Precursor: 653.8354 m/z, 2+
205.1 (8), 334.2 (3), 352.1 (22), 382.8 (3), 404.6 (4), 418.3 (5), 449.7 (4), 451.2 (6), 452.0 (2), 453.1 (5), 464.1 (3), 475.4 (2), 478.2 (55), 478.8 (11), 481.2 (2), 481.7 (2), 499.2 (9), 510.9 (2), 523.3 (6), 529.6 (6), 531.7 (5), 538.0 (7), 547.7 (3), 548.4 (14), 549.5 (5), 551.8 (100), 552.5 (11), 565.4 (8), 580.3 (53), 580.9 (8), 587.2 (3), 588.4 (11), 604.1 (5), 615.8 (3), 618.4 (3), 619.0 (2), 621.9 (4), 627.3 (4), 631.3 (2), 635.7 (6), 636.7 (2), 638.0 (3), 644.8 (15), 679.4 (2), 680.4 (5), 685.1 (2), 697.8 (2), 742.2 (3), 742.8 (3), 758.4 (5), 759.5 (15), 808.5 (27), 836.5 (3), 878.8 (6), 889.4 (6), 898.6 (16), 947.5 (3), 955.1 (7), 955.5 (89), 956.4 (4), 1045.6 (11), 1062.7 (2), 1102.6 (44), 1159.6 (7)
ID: [TMTpro]-LFDQFFGE (confident)
Modifications: a TMTpro tag on the N-terminus
Formula: C57[13C]7H88N10[15N]2O17
Theoretical neutral mass: 1305.6566 Da
Explained intensity: 38%
Backbone bonds with an ion: 7 of 7
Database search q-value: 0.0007
Fragment ions:
205.1 8 y2+
334.2 3 y3-H2O+
352.1 22 y3+
382.8 3 ?
404.6 4 ?
418.3 5 b1+
449.7 4 ?
451.2 6 ?
452.0 2 ?
453.1 5 ?
464.1 3 ?
475.4 2 ?
478.2 55 ?
478.8 11 ?
481.2 2 y4-H2O+
481.7 2 ?
499.2 9 y4+
510.9 2 ?
523.3 6 ?
529.6 6 ?
531.7 5 ?
538.0 7 ?
547.7 3 ?
548.4 14 ?
549.5 5 ?
551.8 100 ?
552.5 11 ?
565.4 8 b2+
580.3 53 ?
580.9 8 ?
587.2 3 ?
588.4 11 ?
604.1 5 ?
615.8 3 ?
618.4 3 ?
619.0 2 ?
621.9 4 ?
627.3 4 y5+
631.3 2 ?
635.7 6 ?
636.7 2 ?
638.0 3 ?
644.8 15 parent-H2O++
679.4 2 ?
680.4 5 b3+
685.1 2 ?
697.8 2 ?
742.2 3 y6+
742.8 3 ?
758.4 5 ?
759.5 15 ?
808.5 27 b4+
836.5 3 ?
878.8 6 ?
889.4 6 y7+
898.6 16 ?
947.5 3 ?
955.1 7 ?
955.5 89 b5+
956.4 4 b5+ iso1
1045.6 11 ?
1062.7 2 ?
1102.6 44 b6+
1159.6 7 b7+

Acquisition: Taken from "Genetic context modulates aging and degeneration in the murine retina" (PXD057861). Organism: Mus musculus. Experimental condition: material: retina; mixed conditions: nine mouse strains at 4, 12 and 18 months, both sexes, plus pooled carrier channel. Digestion enzyme: trypsin. Spectra from Orbitrap Eclipse, fragmentation method CID. MS2 resolution: low (0.5 m/z tolerance).